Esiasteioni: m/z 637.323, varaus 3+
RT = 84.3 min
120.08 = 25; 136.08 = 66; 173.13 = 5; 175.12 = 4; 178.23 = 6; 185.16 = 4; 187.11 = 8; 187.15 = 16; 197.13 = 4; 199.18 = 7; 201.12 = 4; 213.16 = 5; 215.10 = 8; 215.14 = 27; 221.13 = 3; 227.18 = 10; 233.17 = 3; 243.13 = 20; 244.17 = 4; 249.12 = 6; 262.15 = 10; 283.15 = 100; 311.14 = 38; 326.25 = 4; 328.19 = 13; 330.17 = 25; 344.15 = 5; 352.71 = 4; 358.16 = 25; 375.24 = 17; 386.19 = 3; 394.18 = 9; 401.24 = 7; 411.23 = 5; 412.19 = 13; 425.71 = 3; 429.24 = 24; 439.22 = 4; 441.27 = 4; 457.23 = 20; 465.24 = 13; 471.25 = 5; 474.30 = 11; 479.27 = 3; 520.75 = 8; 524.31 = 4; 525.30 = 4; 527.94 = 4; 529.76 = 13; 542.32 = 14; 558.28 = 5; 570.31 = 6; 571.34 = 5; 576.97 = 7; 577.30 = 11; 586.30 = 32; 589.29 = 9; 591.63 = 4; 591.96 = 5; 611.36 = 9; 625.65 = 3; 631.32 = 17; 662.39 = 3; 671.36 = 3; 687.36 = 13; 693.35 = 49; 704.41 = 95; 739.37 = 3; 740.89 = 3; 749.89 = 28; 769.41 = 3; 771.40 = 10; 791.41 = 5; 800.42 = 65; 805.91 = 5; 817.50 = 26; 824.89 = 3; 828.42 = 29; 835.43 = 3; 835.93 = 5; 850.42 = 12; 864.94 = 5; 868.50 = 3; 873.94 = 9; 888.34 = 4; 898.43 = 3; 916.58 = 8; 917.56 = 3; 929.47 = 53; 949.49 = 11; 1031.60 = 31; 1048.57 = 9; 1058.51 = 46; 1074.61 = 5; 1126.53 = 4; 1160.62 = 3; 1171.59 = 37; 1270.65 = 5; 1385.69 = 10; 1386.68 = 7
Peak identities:
m/z 175.12: y1+
m/z 262.15: y2+
m/z 375.24: y3+
m/z 474.30: y4+
m/z 611.36: y5+
m/z 771.40: y6+
m/z 828.42: y7+
m/z 929.47: y8+
m/z 465.24: y8++
m/z 1058.51: y9+
m/z 529.76: y9++
m/z 1171.59: y10+
m/z 586.30: y10++
m/z 1270.65: y11+
m/z 1385.69: y12+
m/z 693.35: y12++
m/z 749.89: y13++
m/z 800.42: y14++
m/z 873.94: y15++
m/z 311.14: b2+
m/z 412.19: b3+
m/z 739.37: b6+
m/z 520.75: y9-H2O++
m/z 577.30: y10-H2O++
m/z 740.89: y13-H2O++
m/z 791.41: y14-H2O++
m/z 864.94: y15-H2O++
m/z 394.18: b3-H2O+
m/z 283.15: a2+
m/z 631.32: precursor-H2O+++
m/z 173.13: internal LS-CO
m/z 185.16: internal VL-CO
m/z 187.11: internal DV-CO
m/z 187.15: internal TL-CO
m/z 197.13: internal TL-H2O
m/z 201.12: internal LS
m/z 213.16: internal VL
m/z 215.10: internal DV
m/z 215.14: internal TL
m/z 221.13: internal FT-CO
m/z 243.13: internal LE
m/z 249.12: internal FT
m/z 328.19: internal LDV
m/z 330.17: internal TLD
m/z 429.24: internal TLDV
m/z 441.27: internal LDVL
m/z 457.23: internal DVLE
m/z 120.08: Imm-F
m/z 136.08: Imm-Y
ID: YFTLDVLETGC(cam)HVLSR (prob. 0.99)
Modifications: carbamidomethylation on C11
Intensity explained: 69%
Backbone bonds with an ion: 15 of 15
Precursor neutral mass: 1908.947 Da
Order taken from the database: none

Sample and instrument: Protease for the digest: trypsin. Fragment spectra were generated by HCD and measured on Orbitrap Fusion Lumos.